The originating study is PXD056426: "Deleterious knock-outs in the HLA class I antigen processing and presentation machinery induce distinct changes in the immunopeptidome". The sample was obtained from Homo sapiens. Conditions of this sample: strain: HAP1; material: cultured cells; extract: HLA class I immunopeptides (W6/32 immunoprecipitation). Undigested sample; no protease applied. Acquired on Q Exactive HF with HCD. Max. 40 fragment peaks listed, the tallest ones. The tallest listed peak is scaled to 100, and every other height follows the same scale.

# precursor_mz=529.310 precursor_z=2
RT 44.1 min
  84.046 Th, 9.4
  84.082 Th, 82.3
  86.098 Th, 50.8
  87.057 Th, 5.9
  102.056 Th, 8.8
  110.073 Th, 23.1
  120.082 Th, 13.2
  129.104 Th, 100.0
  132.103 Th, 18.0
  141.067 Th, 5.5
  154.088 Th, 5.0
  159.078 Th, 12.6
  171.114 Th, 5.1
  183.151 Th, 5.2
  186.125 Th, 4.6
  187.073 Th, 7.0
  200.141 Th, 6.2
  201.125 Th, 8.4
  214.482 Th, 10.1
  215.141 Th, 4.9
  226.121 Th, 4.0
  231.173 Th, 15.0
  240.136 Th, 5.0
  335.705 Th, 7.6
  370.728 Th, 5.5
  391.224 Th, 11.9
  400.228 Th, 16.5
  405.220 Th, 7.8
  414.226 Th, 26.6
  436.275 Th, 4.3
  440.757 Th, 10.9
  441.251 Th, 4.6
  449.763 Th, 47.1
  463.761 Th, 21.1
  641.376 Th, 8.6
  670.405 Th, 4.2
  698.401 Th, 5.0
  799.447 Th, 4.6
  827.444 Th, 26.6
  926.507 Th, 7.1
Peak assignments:
y1	132.103
y2	231.173
y7++	436.275
b2	187.073
b6	698.401
b7	827.444
b7++	414.226
b8	926.507
b8++	463.761
b7-H2O++	405.220
a2	159.078
a6	670.405
a7	799.447
Imm-E-H2O	84.046
Imm-K-NH3	84.082
Imm-L/I	86.098
Imm-N	87.057
Imm-E	102.056
Candidates, best first:
* GEKRNLEVL, 0.99
Modifications: none
Formula: C45H80N14O15
Theoretical neutral mass: 1056.5928 Da
Residues the ladder does not order: G1-E2, K3-L6